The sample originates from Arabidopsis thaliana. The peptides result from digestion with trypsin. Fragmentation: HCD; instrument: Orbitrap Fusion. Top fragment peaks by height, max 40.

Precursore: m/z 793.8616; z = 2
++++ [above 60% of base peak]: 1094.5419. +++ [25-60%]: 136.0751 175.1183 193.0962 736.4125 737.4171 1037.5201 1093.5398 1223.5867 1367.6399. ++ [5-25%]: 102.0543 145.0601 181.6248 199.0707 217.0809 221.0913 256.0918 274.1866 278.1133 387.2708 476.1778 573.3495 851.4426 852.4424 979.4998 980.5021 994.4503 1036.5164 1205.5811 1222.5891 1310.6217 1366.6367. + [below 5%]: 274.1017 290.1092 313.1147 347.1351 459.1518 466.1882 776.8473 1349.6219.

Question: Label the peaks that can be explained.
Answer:
mz,ion
175.1183,y1+ +R
274.1866,y2+ +V
387.2708,y3+ +I
573.3495,y4+ +W
736.4125,y5+ +Y
851.4426,y6+ +D
979.4998,y7+ +Q
1036.5164,y8+ +G
1093.5398,y9+ +G
1222.5891,y10+ +E
1366.6367,y12+ +GS
221.0913,b2+ +GY
278.1133,b3+ +G
347.1351,b4-H2O+
476.1778,b5-H2O+
193.0962,a2+
145.0601,int(GS)
199.0707,int(SE-H2O)
217.0809,int(SE)
256.0918,int(GSE-H2O)
274.1017,int(GSE)
102.0543,imm E
136.0751,imm Y
852.4424,y6+ M+1

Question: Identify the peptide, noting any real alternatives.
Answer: {"GYGSEGGQDYWIVR": "99%"}